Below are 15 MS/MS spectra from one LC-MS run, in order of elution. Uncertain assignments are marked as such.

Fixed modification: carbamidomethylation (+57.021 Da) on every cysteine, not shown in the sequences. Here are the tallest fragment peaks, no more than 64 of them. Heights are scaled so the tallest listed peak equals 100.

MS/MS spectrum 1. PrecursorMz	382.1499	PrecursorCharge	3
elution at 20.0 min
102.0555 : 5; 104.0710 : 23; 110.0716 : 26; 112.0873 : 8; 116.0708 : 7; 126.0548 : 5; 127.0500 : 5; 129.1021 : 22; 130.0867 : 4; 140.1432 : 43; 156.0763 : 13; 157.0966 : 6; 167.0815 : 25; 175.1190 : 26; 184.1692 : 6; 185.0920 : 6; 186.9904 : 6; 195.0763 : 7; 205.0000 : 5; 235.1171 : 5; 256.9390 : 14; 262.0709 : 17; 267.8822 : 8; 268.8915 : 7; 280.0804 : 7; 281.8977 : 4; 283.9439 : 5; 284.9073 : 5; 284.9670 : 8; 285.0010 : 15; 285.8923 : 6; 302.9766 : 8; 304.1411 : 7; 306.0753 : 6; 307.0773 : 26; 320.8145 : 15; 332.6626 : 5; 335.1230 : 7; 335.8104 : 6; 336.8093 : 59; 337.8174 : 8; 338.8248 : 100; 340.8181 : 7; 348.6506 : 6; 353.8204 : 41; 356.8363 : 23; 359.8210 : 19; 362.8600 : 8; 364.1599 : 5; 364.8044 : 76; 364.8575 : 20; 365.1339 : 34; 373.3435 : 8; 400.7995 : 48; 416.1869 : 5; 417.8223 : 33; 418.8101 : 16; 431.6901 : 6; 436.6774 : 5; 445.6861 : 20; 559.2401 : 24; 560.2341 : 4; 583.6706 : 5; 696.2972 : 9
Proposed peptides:
1. SPS[Phospho]PHSCHR: 0.40
2. S[Phospho]PSPHSCHR: 0.05
The doubt is over which residue is modified.
Annotated peaks for the first candidate: {"y1 +R": 175.1190, "y4 +SCH": 559.2401, "y5 +H": 696.2972, "y5²⁺": 348.6506, "b2 +SP": 185.0920, "y7-H3PO4²⁺": 431.6901, "b2-H2O": 167.0815, "b8-H3PO4²⁺": 436.6774, "a2": 157.0966, "imm(H)": 110.0716, "imm(R-NH3)": 112.0873}

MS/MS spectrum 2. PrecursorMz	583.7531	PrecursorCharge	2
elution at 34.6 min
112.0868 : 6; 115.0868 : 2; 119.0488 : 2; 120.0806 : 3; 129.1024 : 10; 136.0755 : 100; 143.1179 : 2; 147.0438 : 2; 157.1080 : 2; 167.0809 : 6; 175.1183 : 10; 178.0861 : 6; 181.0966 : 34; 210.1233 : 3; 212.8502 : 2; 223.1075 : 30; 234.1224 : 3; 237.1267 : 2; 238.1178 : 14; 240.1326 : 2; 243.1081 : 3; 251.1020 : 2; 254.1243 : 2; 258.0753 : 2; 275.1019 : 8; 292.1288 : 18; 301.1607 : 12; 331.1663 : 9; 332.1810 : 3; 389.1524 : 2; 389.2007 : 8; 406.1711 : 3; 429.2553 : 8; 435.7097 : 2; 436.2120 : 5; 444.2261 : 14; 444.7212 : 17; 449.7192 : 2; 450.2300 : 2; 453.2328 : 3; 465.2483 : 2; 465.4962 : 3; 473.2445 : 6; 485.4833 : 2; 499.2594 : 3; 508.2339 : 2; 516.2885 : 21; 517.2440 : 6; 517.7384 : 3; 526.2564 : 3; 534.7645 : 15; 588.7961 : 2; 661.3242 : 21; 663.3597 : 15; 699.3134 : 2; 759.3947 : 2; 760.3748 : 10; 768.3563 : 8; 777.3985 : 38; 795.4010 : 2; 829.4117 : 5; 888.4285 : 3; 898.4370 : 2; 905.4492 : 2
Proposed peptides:
1. YQNFSKGS[Phospho]R: 0.95
Modified residues: phosphorylation on S8
Formula: C47H72N15O18P
Mass error: -0.1 ppm
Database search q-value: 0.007
Annotated peaks: {"y1 +R": 175.1183, "b2 +YQ": 292.1288, "b3 +N": 406.1711, "b6 +FSK": 768.3563, "y1-H2O": 157.1080, "y3-H3PO4": 301.1607, "y4-H3PO4": 429.2553, "y5-H3PO4": 516.2885, "y6-H3PO4": 663.3597, "y6-H3PO4²⁺": 332.1810, "y7-H3PO4": 777.3985, "y7-H3PO4²⁺": 389.2007, "y8-H3PO4": 905.4492, "y8-H3PO4²⁺": 453.2328, "b2-NH3": 275.1019, "b3-NH3": 389.1524, "parent-H3PO4²⁺": 534.7645, "internal QN": 243.1081, "imm(R-NH3)": 112.0868, "imm(F)": 120.0806, "imm(Y)": 136.0755}

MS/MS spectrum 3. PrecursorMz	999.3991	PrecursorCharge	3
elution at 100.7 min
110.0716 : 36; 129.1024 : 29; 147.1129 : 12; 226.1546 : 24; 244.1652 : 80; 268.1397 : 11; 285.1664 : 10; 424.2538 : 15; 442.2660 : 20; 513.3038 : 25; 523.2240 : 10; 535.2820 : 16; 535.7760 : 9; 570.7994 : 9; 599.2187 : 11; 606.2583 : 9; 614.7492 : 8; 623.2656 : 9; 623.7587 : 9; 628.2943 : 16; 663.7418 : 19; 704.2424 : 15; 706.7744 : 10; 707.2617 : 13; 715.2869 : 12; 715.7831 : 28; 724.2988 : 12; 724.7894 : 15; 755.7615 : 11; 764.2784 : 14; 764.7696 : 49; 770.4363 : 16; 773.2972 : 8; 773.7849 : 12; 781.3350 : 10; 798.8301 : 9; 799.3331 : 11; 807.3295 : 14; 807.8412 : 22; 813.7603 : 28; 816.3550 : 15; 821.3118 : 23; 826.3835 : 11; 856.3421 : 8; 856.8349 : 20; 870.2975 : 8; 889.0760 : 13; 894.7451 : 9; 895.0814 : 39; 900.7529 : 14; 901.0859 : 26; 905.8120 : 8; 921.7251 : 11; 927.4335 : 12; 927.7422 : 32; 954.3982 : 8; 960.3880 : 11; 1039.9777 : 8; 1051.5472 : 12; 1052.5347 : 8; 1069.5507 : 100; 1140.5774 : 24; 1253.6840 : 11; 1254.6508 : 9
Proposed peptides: not identified

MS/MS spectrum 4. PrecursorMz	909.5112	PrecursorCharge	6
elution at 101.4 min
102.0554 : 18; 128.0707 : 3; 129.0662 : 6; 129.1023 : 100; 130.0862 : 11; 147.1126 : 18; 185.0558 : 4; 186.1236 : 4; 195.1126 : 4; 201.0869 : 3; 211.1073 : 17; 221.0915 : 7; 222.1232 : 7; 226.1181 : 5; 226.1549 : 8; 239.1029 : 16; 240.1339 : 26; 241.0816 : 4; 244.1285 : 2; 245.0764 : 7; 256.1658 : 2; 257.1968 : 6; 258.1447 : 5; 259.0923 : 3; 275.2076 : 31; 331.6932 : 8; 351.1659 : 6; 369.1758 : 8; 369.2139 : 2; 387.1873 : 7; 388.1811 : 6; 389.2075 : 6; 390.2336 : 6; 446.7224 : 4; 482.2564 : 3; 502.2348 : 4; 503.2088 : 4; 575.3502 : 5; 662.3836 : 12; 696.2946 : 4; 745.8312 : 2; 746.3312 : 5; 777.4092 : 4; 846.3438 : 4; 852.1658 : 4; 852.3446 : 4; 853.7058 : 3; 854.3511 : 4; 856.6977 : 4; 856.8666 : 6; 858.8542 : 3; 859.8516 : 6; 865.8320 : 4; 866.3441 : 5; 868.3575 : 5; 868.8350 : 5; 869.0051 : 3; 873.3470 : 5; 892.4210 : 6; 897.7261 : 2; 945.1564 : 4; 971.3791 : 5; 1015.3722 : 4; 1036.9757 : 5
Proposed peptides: not identified

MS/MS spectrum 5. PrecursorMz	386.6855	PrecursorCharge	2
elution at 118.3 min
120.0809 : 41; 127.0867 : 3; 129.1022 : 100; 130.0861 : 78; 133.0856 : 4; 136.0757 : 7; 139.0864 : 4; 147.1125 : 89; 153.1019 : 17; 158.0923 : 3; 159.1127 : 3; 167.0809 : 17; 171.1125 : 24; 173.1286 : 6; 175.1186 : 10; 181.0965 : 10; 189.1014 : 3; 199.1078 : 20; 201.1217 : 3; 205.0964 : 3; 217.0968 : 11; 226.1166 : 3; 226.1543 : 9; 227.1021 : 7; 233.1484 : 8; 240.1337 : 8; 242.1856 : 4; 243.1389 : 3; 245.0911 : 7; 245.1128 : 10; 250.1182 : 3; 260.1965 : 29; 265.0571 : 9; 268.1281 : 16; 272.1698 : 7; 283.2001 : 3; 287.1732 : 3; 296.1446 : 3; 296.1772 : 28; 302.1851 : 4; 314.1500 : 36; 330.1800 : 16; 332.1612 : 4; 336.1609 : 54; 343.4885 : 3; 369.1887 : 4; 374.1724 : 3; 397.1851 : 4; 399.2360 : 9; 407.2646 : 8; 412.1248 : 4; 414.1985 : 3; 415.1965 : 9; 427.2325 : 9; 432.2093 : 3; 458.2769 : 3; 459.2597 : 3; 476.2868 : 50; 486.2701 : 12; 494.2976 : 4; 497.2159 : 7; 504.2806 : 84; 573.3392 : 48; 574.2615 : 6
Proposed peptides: no reliable match

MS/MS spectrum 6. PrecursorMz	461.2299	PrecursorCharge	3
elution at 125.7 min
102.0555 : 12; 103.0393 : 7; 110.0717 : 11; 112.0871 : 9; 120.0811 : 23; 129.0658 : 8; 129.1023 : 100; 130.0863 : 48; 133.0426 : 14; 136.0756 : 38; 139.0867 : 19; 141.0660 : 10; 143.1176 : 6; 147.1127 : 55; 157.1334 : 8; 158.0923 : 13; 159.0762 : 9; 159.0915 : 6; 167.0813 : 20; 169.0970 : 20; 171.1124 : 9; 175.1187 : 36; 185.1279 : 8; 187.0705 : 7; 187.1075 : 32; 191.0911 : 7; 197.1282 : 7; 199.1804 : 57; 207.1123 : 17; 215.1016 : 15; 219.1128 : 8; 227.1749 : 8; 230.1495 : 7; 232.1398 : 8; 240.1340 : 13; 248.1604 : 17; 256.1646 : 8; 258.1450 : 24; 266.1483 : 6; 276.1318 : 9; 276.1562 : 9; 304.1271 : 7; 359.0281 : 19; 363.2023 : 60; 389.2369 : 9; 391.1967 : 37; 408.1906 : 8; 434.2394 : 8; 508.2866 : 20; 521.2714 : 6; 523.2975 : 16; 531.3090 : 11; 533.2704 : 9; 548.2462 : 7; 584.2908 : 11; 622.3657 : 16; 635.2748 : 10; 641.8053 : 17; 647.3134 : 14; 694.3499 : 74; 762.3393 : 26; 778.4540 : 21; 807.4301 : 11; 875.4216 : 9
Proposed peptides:
1. VDVFREDLCTK: 0.90
Modified residues: only the fixed ones
Formula: C59H96N16O20S
Mass error: -2.1 ppm
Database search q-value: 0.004
Annotated peaks: {"y1 +K": 147.1127, "y2 +T": 248.1604, "y3 +C": 408.1906, "y4 +L": 521.2714, "y9²⁺": 584.2908, "y10²⁺ +D": 641.8053, "b2 +VD": 215.1016, "y1-H2O": 129.1023, "y1-NH3": 130.0863, "y2-H2O": 230.1495, "a2": 187.1075, "internal FRED": 548.2462, "imm(E)": 102.0555, "imm(R-NH3)": 112.0871, "imm(F)": 120.0811, "imm(C(cam))": 133.0426}

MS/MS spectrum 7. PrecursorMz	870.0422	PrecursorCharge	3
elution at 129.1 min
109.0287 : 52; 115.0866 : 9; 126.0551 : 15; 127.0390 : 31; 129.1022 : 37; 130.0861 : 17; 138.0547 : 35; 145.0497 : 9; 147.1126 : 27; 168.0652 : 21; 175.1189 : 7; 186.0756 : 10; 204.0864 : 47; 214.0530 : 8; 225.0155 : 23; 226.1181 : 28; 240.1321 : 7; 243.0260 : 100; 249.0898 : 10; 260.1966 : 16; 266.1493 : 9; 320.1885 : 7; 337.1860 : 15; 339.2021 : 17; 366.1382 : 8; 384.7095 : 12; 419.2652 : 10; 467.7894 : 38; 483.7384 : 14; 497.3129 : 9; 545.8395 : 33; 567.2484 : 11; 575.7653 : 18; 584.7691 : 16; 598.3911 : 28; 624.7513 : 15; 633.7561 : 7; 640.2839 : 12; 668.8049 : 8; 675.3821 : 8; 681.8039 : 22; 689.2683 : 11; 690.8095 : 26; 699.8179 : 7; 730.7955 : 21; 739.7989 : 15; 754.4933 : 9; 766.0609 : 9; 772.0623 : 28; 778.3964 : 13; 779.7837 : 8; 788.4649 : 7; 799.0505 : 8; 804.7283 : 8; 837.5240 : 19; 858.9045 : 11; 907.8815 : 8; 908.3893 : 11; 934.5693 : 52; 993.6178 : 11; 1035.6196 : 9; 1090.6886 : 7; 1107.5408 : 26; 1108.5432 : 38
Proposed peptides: unknown

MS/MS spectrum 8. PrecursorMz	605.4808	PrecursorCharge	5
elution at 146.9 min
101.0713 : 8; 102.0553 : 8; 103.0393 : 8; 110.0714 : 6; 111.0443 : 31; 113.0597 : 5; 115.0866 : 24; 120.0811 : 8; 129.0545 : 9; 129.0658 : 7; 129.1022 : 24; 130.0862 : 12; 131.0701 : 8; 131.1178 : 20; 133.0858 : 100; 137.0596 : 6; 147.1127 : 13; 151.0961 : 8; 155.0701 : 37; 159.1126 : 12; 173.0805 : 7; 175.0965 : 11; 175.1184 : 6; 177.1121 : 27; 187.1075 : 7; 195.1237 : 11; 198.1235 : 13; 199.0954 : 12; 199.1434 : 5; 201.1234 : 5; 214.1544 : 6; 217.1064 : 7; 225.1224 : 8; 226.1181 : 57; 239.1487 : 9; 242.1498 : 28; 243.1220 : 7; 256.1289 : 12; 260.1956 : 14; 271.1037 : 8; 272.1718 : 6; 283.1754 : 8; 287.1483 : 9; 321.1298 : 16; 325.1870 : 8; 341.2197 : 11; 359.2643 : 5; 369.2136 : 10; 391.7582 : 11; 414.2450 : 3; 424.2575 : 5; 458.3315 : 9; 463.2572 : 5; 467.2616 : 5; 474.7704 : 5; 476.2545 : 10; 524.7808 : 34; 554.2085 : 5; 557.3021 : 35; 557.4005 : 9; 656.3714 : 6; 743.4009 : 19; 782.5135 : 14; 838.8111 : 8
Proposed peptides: none found

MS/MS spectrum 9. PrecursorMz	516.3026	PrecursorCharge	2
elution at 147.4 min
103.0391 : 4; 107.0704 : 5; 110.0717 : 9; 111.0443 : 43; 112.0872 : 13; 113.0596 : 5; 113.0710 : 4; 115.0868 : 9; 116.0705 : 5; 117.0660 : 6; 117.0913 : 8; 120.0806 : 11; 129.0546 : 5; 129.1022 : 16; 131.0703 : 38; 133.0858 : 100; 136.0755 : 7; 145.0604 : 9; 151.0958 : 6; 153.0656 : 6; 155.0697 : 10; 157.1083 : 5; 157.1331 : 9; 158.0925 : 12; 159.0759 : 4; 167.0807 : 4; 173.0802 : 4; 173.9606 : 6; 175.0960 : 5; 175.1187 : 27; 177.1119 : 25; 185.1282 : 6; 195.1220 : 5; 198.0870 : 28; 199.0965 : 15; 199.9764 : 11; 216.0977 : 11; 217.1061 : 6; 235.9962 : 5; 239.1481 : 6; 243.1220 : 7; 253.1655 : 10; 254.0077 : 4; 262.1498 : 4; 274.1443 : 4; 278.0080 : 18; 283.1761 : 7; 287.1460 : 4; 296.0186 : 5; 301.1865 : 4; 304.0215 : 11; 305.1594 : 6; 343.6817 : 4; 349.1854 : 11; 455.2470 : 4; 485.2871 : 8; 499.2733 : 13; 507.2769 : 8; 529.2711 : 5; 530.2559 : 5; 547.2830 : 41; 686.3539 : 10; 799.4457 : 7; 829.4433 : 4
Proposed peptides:
1. KKANQLSSR: 0.30
Annotated peaks: {"y1 +R": 175.1187, "y2 +S": 262.1498, "y3 +S": 349.1854, "y1-H2O": 157.1083, "y1-NH3": 158.0925, "y6-H2O": 686.3539, "y6-H2O²⁺": 343.6817, "imm(R-NH3)": 112.0872}

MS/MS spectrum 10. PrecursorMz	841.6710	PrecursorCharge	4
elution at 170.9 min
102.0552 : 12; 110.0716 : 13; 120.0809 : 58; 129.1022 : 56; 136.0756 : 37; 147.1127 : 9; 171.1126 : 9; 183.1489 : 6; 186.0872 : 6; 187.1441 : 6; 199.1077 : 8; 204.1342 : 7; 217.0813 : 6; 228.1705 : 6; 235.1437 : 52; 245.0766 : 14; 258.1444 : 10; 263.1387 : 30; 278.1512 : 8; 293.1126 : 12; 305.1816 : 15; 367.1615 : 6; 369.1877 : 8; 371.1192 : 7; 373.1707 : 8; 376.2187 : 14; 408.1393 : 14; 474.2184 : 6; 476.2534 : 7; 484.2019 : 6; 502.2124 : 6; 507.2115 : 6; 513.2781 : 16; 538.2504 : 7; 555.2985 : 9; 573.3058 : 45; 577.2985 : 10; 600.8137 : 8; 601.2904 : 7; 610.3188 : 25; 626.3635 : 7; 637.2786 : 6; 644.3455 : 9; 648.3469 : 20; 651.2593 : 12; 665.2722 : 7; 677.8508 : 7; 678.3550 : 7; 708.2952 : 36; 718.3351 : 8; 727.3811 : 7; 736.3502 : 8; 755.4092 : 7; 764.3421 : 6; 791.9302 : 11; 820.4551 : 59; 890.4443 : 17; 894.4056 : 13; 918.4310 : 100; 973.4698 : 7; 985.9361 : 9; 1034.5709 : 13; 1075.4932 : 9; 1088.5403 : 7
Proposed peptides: no peptide assigned

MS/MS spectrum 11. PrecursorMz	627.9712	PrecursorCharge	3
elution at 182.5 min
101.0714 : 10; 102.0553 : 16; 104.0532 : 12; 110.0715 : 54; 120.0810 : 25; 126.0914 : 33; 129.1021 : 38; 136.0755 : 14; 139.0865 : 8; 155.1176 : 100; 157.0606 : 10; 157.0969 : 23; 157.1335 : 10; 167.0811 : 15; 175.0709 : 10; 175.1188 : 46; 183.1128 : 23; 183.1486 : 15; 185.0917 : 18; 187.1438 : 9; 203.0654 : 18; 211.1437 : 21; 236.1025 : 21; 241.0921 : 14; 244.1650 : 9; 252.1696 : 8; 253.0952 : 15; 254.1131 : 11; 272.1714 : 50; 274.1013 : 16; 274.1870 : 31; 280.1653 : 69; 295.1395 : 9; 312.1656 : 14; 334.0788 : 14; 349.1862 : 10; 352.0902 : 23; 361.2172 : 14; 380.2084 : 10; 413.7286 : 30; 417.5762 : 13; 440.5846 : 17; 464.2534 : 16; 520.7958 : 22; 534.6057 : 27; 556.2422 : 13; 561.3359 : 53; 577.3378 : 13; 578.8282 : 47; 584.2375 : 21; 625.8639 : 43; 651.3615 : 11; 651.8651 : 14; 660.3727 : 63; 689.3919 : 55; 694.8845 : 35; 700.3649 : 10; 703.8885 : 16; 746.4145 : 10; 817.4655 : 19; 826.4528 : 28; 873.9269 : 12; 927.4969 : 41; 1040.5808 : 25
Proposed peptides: unidentified

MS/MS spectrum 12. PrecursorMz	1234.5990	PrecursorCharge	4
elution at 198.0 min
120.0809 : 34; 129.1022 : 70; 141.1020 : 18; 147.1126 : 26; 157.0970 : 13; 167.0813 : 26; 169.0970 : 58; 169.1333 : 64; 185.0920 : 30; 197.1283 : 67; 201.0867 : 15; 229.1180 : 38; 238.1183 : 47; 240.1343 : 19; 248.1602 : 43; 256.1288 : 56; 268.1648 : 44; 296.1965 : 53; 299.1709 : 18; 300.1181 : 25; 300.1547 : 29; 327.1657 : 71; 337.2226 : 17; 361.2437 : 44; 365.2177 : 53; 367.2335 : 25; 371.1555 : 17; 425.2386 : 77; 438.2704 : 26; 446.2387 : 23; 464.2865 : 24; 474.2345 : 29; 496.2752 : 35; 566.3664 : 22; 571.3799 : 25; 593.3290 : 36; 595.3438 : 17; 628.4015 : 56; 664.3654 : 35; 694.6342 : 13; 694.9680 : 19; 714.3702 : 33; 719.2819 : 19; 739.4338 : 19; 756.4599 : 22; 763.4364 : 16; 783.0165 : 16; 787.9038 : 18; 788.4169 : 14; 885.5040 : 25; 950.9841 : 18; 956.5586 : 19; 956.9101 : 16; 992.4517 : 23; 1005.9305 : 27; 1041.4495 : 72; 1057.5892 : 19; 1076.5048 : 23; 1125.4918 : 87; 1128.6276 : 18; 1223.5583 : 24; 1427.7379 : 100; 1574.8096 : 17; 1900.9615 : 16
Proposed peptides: no reliable match

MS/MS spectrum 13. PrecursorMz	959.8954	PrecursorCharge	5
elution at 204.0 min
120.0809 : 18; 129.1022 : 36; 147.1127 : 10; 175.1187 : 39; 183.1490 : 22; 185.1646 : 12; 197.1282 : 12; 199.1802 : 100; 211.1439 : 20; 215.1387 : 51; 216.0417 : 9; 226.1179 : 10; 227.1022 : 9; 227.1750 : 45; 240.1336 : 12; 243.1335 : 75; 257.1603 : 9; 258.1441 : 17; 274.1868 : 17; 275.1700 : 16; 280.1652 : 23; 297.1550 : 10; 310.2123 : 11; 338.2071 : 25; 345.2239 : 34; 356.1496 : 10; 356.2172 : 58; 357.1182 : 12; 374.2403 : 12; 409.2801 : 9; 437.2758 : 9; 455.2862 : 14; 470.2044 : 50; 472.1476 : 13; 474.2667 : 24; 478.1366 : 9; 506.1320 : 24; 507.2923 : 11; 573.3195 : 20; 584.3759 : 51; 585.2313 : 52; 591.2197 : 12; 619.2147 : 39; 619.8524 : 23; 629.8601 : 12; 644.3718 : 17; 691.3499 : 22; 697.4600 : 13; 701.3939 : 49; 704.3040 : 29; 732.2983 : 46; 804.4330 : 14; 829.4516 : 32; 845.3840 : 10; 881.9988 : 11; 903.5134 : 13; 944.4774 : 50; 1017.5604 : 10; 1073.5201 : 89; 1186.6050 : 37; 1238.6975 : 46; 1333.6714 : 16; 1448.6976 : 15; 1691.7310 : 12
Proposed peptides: no reliable match

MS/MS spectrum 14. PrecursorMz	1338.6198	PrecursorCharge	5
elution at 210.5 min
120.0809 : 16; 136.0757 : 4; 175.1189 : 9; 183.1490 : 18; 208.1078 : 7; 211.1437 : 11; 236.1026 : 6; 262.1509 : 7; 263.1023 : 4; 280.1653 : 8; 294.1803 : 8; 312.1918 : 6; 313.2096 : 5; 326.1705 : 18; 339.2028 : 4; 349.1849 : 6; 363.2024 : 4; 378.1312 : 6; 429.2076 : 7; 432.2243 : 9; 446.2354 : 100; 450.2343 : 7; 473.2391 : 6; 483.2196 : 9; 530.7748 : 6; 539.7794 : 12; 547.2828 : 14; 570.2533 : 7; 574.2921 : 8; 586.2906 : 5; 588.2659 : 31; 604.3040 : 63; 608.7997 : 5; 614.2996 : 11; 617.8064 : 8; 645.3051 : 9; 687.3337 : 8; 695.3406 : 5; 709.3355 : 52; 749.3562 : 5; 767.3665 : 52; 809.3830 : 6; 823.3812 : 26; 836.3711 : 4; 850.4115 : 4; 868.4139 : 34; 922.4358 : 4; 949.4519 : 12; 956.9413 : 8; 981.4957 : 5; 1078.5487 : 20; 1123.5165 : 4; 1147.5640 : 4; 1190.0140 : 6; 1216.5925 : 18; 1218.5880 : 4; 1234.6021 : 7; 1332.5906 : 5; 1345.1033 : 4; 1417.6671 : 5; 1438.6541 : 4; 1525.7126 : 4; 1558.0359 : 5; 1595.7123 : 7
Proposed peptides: unidentified

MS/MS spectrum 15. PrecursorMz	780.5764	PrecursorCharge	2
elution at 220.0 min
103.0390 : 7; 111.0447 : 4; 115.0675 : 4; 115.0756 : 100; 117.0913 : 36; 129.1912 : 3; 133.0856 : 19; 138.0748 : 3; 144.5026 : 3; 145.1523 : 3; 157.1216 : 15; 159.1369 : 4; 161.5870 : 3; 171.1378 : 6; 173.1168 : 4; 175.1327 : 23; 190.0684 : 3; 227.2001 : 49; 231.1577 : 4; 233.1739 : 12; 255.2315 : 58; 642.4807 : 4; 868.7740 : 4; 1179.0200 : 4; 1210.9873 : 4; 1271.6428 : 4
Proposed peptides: no peptide assigned

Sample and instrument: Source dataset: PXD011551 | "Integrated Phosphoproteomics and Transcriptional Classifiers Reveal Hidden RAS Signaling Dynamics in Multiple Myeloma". Species sampled: Homo sapiens. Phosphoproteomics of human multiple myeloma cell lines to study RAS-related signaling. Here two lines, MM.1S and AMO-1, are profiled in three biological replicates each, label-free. Conditions of this sample: health: multiple myeloma; strain: AMO-1; extract: phosphopeptide enrichment (Fe3+-IMAC). Digestion protease: trypsin. Spectra were acquired by HCD fragmentation; the instrument was Q Exactive Plus.